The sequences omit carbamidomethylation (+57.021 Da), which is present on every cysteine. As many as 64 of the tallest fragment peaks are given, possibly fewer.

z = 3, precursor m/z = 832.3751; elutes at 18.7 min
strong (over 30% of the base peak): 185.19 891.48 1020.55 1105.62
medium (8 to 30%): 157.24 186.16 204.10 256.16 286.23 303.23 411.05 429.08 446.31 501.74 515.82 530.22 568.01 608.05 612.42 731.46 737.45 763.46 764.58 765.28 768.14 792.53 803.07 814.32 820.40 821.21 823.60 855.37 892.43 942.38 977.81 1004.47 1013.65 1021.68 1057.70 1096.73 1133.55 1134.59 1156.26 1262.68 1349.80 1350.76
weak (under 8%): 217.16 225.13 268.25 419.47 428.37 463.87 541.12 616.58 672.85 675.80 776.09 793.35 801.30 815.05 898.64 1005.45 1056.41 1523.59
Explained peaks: 303.23 y2 +RK, 763.46 y6, 820.40 y7 +G, 411.05 y7 2+, 891.48 y8 +A, 446.31 y8 2+, 1020.55 y9 +E, 1133.55 y10 +L, 1262.68 y11 +E, 1349.80 y12 +S, 942.38 y18 2+, 977.81 y19 2+ +A, 1013.65 y20 2+ +A, 1105.62 y22 2+ +PS, 737.45 y22 3+, 1156.26 y23 2+ +T, 185.19 b2 +SP, 286.23 b3 +T, 612.42 b7, 1004.47 y20-H2O 2+, 268.25 b3-H2O, 672.85 b15-H2O 2+, 157.24 a2, 803.07 b17 2+ or y15-H2O 2+, 855.37 y16 2+ or b10-H2O, 1096.73 y22-H2O 2+ or b23 2+, 821.21 y7 13C, 892.43 y8 13C, 1021.68 y9 13C, 1350.76 y12 13C
Possible peptides:
1) SPTPSAASSSASN[Deamidated]SELEAGSEEDRK 70%
2) none of these 30%
Neutral mass: 2494.103 Da

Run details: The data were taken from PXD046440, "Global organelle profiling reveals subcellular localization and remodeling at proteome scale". Species listed for the study: Homo sapiens and Human coronavirus OC43. Proteins were cut into peptides with trypsin. The mass spectrometer used was Orbitrap Fusion Lumos, with HCD as the fragmentation method. Fragment tolerance: 0.5 m/z.